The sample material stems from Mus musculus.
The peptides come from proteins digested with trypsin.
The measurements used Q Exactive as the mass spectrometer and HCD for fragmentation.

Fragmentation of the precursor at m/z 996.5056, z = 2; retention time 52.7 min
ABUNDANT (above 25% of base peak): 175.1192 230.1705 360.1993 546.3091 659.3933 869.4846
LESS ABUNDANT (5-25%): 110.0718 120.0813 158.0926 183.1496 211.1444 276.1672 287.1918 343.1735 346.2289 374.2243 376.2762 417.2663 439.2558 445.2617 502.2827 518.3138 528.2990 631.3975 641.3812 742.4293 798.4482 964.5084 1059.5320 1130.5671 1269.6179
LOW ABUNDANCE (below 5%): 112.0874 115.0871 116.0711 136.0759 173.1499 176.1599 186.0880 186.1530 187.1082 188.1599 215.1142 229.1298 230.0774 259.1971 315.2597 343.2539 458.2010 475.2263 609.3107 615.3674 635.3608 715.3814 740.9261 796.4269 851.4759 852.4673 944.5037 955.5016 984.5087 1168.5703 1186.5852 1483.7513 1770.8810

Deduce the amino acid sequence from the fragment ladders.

A precursor at m/z 996.5056 with charge 2+ means a neutral mass of 1990.997 Da.

y series, read from the C-terminus, beginning at water plus a proton (19.018):
y1 175.1192: +156.1014 = R
y 360.1993: +185.0801 = tentatively A + N, or G + Q, order unknown
y 475.2263: +115.0270 = D
y 798.4482: +323.2219 = a gap (residues unknown)
y 869.4846: +71.0364 = A
y 984.5087: +115.0241 = D
y 1186.5852: +202.0765 = tentatively A + M, or D + S, or T + T, order unknown
Delta mass, final y ion to intact peptide (MH+): 805.42 = a gap (residues unknown)

b ions: N-terminus first, starting mass one proton (1.007):
b1 287.1918: +286.1845 = G with the terminal +229.16
b2 374.2243: +87.0325 = S
b3 445.2617: +71.0374 = A
b4 546.3091: +101.0474 = T
b5 659.3933: +113.0842 = L/I

Joining the ladders at b 659.3933 and y 1186.5852: 147.03 = M(+15.99)

Together the steps give (tmt)-GSATLM(ox)<gap 202.0765>DA<gap 323.2219>D<gap 185.0801>R, with each open stretch written as its mass. L stands for leucine or isoleucine, which have the same mass.

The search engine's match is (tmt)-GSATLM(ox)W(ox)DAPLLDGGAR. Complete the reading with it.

W(ox) accounts for the 202.0765 gap (calc. 202.074).
PLL accounts for the 323.2219 gap (calc. 323.221).
GGA accounts for the 185.0801 gap (calc. 185.080).
Peptide mass: 1990.999 Da (calculated).

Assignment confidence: 0.90
Interpreted peaks:
| m/z | ion |
|---|---|
| 360.1993 | y_4 |
| 230.1705 | whole tag |
| 869.4846 | y_9 |
| 546.3091 | b_4 |
| 659.3933 | b_5 |
| 175.1192 | y_1 |
| 1059.5320 | b_8-64 |
| 964.5084 | p-64^2 |
| 445.2617 | b_3 |
| 374.2243 | b_2 |
| 742.4293 | b_6-64 |
| 346.2289 | a_2 |
| 417.2663 | a_3 |
| 631.3975 | a_5 |
| 158.0926 | y_1-17 |
| 287.1918 | b_1 |
| 798.4482 | y_8 |
| 528.2990 | b_4-18 |
| 518.3138 | a_4 |
| 211.1444 | int. PL |
| 183.1496 | int. PL-28 |
| 343.1735 | y_4-17 |
| 641.3812 | b_5-18 |
| 439.2558 | int. PLLD |
| 1269.6179 | y_12-64 |
| 1130.5671 | b_9-64 |
| 944.5037 | b_7-64 |
| 475.2263 | y_5 |
| 851.4759 | y_9-18 |
| 229.1298 | y_2-17 |
| 458.2010 | y_5-17 |
| 112.0874 | imm(R-17) |
| 984.5087 | y_10 |
| 230.0774 | int. DGG |
| 259.1971 | a_1 |
| 1186.5852 | y_11 |
| 186.0880 | int. GGA |
| 1168.5703 | y_11-18 |
| 1483.7513 | y_14-64 |